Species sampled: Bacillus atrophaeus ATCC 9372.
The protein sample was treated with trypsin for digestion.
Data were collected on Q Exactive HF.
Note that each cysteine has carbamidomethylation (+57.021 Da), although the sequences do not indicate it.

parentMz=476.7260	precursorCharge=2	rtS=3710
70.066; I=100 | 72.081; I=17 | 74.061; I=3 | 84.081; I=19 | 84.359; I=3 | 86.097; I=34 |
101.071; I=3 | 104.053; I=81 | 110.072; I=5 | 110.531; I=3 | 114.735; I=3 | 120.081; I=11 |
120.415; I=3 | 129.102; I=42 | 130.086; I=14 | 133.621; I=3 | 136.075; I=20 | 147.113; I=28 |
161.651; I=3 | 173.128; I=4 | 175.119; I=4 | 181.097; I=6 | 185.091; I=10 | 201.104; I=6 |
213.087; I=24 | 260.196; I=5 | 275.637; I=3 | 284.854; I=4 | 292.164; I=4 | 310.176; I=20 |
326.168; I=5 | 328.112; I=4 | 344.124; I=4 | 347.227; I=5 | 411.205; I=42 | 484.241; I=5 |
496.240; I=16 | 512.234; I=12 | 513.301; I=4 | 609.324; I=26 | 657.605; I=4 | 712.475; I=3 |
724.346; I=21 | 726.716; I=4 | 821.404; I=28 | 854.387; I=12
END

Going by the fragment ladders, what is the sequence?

A precursor at m/z 476.7260 with charge 2+ means a neutral mass of 951.437 Da.

The y series goes from the C-terminus, and its starting value is water plus a proton (19.018):
y1 147.113: +128.095 = K
y2 310.176: +163.063 = Y
y? 496.240: +186.064 = a gap that fits W, or A + D, or E + G (order open)
y? 609.324: +113.084 = L/I
y? 724.346: +115.022 = D
y? 821.404: +97.058 = P
MH+ exceeds the last y ion by 131.04, corresponding to M

These singly charged ions give only part of the sequence: MPDL<186.064>YK. L = Leu or Ile.

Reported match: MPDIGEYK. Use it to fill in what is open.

GE accounts for the 186.064 gap (calc. 186.064).
The peptide's calculated mass is 951.437 Da.

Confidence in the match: 99%
Fragment ions:
| m/z | ion |
|---|---|
| 70.066 | imm(P) |
| 84.081 | imm(K-NH3) |
| 86.097 | imm(L/I) |
| 104.053 | imm(M) |
| 129.102 | y1-H2O |
| 130.086 | y1-NH3 |
| 136.075 | imm(Y) |
| 147.113 | y1 |
| 185.091 | internal PD-CO |
| 201.104 | a2 |
| 213.087 | internal PD |
| 292.164 | y2-H2O |
| 310.176 | y2 |
| 326.168 | internal PDI |
| 344.124 | b3 |
| 411.205 | y7++ |
| 496.240 | y4 |
| 512.234 | internal PDIGE |
| 609.324 | y5 |
| 724.346 | y6 |
| 821.404 | y7 |